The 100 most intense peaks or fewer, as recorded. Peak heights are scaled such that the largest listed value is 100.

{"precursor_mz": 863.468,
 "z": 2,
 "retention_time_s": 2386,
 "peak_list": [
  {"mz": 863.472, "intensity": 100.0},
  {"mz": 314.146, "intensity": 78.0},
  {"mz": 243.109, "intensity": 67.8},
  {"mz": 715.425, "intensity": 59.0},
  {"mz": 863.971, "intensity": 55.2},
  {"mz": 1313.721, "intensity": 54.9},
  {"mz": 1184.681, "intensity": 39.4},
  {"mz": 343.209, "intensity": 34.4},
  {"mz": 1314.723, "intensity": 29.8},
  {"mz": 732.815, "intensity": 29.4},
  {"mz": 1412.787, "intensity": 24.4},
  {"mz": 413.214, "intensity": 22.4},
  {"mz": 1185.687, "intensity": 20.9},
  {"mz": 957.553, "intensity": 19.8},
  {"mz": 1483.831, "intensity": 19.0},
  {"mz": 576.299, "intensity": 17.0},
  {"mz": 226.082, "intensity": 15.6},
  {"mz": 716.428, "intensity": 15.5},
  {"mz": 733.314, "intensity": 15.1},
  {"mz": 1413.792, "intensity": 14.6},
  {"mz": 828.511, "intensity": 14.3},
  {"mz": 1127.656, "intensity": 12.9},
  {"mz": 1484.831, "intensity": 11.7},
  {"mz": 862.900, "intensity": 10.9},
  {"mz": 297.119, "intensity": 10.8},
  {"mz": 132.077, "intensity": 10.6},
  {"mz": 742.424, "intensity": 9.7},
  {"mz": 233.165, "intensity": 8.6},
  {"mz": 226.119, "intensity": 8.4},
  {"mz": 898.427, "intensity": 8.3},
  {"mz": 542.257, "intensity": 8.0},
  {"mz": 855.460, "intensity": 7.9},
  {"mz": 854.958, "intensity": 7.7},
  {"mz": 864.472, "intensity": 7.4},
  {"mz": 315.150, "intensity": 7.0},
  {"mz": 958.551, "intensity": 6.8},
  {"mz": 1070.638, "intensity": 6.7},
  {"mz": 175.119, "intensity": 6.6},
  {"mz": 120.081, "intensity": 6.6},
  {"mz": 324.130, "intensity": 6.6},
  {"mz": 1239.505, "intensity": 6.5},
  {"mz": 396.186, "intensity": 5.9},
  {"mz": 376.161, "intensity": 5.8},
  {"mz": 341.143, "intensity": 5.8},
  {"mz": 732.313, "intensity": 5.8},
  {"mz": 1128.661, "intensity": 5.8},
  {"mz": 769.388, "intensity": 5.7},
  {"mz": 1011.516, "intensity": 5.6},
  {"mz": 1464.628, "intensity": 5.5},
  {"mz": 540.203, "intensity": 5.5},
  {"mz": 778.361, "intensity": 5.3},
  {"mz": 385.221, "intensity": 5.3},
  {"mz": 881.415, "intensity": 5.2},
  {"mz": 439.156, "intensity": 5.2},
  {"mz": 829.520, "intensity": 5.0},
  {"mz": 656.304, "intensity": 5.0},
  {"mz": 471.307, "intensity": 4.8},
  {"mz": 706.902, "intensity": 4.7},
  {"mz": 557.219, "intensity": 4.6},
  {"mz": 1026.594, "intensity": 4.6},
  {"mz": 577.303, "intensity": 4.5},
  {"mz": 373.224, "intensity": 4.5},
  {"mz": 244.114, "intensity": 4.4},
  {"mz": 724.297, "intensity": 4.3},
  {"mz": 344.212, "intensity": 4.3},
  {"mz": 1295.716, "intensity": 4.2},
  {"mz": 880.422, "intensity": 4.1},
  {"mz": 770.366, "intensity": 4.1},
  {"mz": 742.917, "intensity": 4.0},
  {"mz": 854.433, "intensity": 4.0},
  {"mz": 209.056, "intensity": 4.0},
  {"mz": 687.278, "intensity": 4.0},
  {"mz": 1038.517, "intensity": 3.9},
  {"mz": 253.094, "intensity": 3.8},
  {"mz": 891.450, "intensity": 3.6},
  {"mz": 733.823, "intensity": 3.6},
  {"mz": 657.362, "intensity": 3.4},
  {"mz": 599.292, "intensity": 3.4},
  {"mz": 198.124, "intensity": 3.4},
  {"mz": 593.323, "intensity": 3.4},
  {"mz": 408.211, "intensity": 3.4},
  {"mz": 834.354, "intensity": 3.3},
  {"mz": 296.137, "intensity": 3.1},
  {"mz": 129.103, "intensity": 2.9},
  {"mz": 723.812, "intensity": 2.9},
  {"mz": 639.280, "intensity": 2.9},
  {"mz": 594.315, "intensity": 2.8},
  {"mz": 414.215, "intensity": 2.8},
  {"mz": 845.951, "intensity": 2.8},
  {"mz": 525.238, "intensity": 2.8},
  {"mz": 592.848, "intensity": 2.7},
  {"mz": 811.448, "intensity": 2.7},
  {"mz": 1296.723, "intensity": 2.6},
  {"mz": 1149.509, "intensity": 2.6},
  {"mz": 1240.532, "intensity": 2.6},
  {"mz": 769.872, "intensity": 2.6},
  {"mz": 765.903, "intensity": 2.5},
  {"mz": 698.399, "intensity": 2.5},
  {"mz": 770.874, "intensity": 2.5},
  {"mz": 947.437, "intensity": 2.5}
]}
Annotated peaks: 863.472 [p++], 314.146 [b3], 243.109 [b2], 715.425 [y6], 863.971 [p++ isotope], 1313.721 [y12], 1184.681 [y11], 343.209 [y3], 1314.723 [y12 isotope], 1412.787 [y13], 413.214 [b4], 1185.687 [y11 isotope], 957.553 [y8], 1483.831 [y14], 226.082 [b2-NH3], 716.428 [y6 isotope], 1413.792 [y13 isotope], 828.511 [y7], 1127.656 [y10], 1484.831 [y14 isotope], 297.119 [b3-NH3], 742.424 [y14++], 898.427 [b9], 542.257 [b5], 855.460 [p-NH3++ isotope], 854.958 [p-NH3++], 864.472 [p++ 2nd isotope], 315.150 [b3 isotope], 958.551 [y8 isotope], 1070.638 [y9], 175.119 [y1], 120.081 [immonium F], 396.186 [b4-NH3], 1128.661 [y10 isotope], 769.388 [b8], 1011.516 [b10], 385.221 [a4], 829.520 [y7 isotope], 656.304 [b7], 471.307 [y4], 706.902 [y13++], 373.224 [int(PFK)], 244.114 [b2 isotope], 344.212 [y3 isotope], 1295.716 [y12-H2O], 880.422 [b9-H2O], 657.362 [y12++], 296.137 [b3-H2O], 639.280 [b7-NH3], 414.215 [b4 isotope], 525.238 [b5-NH3], 592.848 [y11++], 1296.723 [y12-H2O isotope], 698.399 [y6-NH3]
Peptide call: NQAVEGGIEIPFKPAR (confident)
Modified residues: none | Monoisotopic mass: 1724.9210 Da | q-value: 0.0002 | Protein match: Cytoplasmic aconitate hydratase (PSYICH_LOCUS13773, A0A9P0DBD9) | Location: 70-85 | Measured neutral mass: 1724.921 Da | Order taken from the database: N1-Q2, P11-F12, P14-A15

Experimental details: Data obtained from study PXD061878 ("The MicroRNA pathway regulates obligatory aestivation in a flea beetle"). The sample was sourced from Psylliodes chrysocephalus. Experimental condition: material: whole body, adult females (pool of 4). Digestion protease: trypsin. Spectra were acquired by HCD fragmentation; the instrument was Q Exactive.